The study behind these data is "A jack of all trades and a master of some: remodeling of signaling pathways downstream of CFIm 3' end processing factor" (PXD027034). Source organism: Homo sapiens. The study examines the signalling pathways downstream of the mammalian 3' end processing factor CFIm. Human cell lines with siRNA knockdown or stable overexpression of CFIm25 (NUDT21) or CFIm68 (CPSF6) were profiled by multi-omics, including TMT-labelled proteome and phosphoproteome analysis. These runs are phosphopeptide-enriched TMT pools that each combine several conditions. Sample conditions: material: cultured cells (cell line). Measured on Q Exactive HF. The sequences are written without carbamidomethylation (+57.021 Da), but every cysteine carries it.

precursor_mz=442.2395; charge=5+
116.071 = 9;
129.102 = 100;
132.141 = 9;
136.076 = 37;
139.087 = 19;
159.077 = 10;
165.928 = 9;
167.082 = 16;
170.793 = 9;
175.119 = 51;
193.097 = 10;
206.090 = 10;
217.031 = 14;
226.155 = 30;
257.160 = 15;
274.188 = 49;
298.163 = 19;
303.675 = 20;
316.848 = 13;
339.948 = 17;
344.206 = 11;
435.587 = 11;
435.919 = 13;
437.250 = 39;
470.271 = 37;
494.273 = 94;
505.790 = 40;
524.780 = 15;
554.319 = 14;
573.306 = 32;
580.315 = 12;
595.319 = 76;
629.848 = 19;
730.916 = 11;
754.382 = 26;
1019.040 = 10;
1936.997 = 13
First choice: unidentified